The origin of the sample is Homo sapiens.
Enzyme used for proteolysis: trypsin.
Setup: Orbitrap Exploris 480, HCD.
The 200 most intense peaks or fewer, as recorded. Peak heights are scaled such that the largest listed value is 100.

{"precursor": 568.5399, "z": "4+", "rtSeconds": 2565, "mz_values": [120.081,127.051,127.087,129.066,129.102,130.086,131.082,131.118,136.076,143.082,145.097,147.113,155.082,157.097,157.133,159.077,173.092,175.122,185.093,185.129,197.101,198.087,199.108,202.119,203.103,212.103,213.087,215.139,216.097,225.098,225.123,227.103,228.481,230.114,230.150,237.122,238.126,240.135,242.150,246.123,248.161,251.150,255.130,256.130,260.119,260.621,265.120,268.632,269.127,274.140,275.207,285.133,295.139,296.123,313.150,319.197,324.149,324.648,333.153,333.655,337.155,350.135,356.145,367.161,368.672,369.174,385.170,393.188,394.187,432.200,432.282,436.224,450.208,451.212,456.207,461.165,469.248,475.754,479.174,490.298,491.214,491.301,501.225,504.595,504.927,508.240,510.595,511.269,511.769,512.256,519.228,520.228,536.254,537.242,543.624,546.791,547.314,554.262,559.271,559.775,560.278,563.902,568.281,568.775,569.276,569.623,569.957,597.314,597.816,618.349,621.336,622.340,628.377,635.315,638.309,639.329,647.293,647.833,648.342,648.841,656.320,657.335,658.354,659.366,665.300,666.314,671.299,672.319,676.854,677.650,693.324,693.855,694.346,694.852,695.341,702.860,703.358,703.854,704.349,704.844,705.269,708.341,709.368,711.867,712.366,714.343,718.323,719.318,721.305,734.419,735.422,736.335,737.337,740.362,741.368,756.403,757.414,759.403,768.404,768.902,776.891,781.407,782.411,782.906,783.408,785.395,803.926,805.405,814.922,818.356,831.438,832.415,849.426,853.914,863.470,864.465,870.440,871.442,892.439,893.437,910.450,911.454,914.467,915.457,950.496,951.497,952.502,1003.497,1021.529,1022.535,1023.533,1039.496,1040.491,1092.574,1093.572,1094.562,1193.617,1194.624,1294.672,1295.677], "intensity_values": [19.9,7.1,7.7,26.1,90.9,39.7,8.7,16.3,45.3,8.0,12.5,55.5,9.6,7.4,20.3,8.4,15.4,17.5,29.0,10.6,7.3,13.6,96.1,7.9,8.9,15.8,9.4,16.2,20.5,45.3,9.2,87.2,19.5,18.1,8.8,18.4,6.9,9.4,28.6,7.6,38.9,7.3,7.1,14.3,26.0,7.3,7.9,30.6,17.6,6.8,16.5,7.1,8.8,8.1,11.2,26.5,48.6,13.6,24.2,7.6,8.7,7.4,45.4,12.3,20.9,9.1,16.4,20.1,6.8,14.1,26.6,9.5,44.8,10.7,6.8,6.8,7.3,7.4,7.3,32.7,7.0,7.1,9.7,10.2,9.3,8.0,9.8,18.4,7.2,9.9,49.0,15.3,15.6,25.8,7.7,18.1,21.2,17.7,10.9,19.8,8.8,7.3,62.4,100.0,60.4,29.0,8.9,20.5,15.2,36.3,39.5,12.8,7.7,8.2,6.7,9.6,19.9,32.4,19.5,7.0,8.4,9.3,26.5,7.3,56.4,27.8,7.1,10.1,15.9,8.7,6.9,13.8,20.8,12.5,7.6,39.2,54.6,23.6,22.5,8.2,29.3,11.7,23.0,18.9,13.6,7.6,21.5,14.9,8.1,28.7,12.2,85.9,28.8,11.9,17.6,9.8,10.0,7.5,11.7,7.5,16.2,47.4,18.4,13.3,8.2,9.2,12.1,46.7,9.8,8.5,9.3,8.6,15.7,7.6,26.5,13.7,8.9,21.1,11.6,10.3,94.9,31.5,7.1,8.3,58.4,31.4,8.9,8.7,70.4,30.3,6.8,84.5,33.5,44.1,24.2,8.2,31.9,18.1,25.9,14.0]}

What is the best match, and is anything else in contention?
#1 HSPAGSQALQTTAASELMSQKK 0.99

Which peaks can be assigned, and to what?
y1 147.113
y2 275.207
y4 490.298
y5 621.336
y6 734.419
y7 863.470
y8 950.496
y8 2+ 475.754
y9 1021.529
y9 2+ 511.269
y10 1092.574
y10 2+ 546.791
y11 1193.617
y11 2+ 597.314
y12 1294.672
y12 2+ 647.833
y13 2+ 711.867
y14 2+ 768.404
y15 2+ 803.926
b2 225.098
b4 393.188
b4 2+ 197.101
b5 450.208
b6 537.242
b6 2+ 269.127
b7 665.300
b7 2+ 333.153
b8 736.335
b8 2+ 368.672
b9 849.426
y1-H2O 129.102
y1-NH3 130.086
y12-NH3 2+ 639.329
y13-H2O 2+ 702.860
y13-NH3 2+ 703.358
y14-H2O 2+ 759.403
b5-H2O 432.200
b6-H2O 519.228
b6-H2O 2+ 260.119
b7-H2O 647.293
b7-H2O 2+ 324.149
b8-H2O 718.323
a8 708.341
AG internal 129.066
AS-CO internal 131.082
AA internal 143.082
TA-CO internal 145.097
TA-H2O internal 155.082
SP-CO internal 157.097
AL-CO internal 157.133
AS internal 159.077
TA internal 173.092
SP internal 185.093
AL internal 185.129
SQ-H2O internal 198.087
QT-CO internal 202.119
TT internal 203.103
QT-H2O internal 212.103
SQ internal 216.097
QT internal 230.114
LQ internal 242.150
SPA internal 256.130
TTA internal 274.140
SPAG internal 313.150
b6-H2O 2+ 13C 260.621
b7-H2O 2+ 13C 324.648
b7 2+ 13C 333.655
b8 2+ 13C 369.174
b4 13C 394.187
b5 13C 451.212
y4 13C 491.301
y9 2+ 13C 511.769
b6-H2O 13C 520.228
y11 2+ 13C 597.816
y5 13C 622.340
y13-NH3 2+ 13C 703.854
y13-NH3 2+ 13C2 704.349
y13 2+ 13C 712.366
y6 13C 735.422
b8 13C 737.337
y14 2+ 13C 768.902
y7 13C 864.465
y8 13C 951.497
y8 13C2 952.502
y9 13C 1022.535
y9 13C2 1023.533
y10 13C 1093.572
y11 13C 1194.624
y12 13C 1295.677

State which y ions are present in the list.
y1, y2, y4, y5, y6, y7, y8, y9, y10, y11, y12, y13, y14 and y15.